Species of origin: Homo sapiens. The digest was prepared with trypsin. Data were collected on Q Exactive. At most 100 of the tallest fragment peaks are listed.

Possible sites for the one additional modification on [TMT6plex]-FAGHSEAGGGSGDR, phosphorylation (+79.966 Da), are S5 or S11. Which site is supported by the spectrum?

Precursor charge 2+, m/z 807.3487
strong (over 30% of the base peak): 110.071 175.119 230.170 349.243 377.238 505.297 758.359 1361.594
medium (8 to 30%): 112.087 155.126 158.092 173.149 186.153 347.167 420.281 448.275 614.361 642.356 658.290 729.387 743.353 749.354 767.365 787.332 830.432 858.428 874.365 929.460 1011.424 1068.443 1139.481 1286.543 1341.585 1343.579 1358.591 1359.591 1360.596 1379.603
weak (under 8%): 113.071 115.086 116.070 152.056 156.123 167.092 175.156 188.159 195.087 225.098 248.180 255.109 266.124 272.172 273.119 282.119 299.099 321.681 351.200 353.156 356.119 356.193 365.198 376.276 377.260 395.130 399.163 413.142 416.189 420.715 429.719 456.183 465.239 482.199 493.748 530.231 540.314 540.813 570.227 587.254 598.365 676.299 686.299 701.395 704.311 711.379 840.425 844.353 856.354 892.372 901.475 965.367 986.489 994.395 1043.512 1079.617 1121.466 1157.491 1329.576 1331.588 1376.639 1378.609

Evidence: b5 at 729.387, b6 at 858.428 and b7 at 929.460. Fits S11. Does not fit S5. The modification sits at S11, so the peptide is [TMT6plex]-FAGHSEAGGGS[Phospho]GDR.

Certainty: very strong, 99%
Peak annotations:
110.07: immonium H
112.09: immonium R-NH3
158.09: y1-NH3
167.09: internal-GH-CO
175.12: y1
195.09: internal-GH
225.10: internal-HS
230.17: tag ion
266.12: internal-AGH
273.12: y2-NH3
282.12: internal-GHS
347.17: y3
349.24: a1
353.16: internal-AGHS
377.24: b1
416.19: y4-H3PO4
420.28: a2
448.28: b2
465.24: b7^2+
493.75: b8^2+
505.30: b3
530.23: y6-H3PO4
587.25: y7-H3PO4
614.36: a4
642.36: b4
658.29: y8-H3PO4
701.40: a5
711.38: b5-H2O
729.39: b5
758.36: p-H3PO4^2+
787.33: y9-H3PO4
830.43: a6
840.43: b6-H2O
858.43: b6
874.37: y10-H3PO4
901.48: a7
929.46: b7
986.49: b8
1011.42: y11-H3PO4
1043.51: b9
1068.44: y12-H3PO4
1139.48: y13-H3PO4